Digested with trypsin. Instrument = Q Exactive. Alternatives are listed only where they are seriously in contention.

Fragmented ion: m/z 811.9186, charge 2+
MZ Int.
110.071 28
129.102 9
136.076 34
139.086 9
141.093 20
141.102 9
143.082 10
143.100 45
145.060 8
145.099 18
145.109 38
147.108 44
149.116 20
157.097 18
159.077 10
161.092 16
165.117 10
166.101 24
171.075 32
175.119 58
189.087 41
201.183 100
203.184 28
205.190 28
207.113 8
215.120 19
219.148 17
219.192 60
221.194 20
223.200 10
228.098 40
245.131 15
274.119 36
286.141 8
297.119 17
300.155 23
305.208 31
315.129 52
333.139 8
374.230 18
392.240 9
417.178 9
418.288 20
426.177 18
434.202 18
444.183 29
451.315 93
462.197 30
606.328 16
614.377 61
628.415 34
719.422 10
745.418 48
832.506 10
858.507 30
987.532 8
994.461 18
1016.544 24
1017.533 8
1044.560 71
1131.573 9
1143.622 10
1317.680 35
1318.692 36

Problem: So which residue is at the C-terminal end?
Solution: That is lysine (K).

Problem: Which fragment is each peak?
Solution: y1 +K(+304.21) 451.315, y2 +Y 614.377, y3 +M 745.418, y4 +L 858.507, y5 +E 987.532, y6 +G 1044.560, y7 +V 1143.622, b2 +ST 189.087, b4 +GS 333.139, b2-H2O 171.075, b3-H2O 228.098, b4-H2O 315.129, b5-H2O 462.197, a2 161.092, int. GEL 300.155, Imm-Y 136.076, whole tag 305.208

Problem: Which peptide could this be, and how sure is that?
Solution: STGSFVGELMYK(+304.21)
Confidence in the match: 0.99
Also possible: none